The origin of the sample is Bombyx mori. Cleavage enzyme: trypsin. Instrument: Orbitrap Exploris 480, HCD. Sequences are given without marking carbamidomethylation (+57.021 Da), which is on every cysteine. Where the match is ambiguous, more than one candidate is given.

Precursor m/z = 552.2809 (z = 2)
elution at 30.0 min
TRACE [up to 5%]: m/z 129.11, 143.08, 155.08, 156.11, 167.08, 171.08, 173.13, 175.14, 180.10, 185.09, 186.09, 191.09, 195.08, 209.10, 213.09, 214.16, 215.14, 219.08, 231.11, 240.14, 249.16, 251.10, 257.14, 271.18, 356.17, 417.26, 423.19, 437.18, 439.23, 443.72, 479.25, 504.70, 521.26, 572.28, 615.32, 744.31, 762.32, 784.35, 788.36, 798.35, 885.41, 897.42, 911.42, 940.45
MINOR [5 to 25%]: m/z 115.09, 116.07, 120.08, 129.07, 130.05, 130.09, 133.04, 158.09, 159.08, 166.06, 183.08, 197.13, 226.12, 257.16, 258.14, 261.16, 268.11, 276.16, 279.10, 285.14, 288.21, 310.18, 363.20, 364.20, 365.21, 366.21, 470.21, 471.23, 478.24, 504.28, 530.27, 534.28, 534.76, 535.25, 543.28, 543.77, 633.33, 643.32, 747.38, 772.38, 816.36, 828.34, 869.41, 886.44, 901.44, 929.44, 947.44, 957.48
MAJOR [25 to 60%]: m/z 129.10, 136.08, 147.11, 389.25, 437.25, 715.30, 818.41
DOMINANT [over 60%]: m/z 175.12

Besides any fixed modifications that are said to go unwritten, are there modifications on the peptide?
Yes, list acetylation on the N-terminus.

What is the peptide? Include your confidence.
(ac)-SANREDTLR
Confidence: high

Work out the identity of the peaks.
- y1, 175.12
- b6, 715.30
- y3, 389.25
- b7, 816.36
- y1-NH3, 158.09
- prec-H2O(2+), 543.28
- a8, 901.44
- b2-H2O, 183.08
- b8, 929.44
- y7-NH3, 886.44
- b1, 130.05
- prec-NH3(2+), 543.77
- y4, 504.28
- b4, 471.23
- y2, 288.21
- y8-NH3, 957.48
- b7-H2O, 798.35
- a7, 788.36
- y2-NH3, 271.18
- y7-NH3(2+), 443.72
- y8-NH3(2+), 479.25
- imm(R), 129.11
- y5-H2O, 615.32

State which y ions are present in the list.
y1, y2, y3 and y4.

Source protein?
NSFL1 cofactor p47 (A0A8R2M8Q0), residues 2 to 10 (not unique: other genes encoding it, 1).

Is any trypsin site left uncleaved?
missed=1; after R4.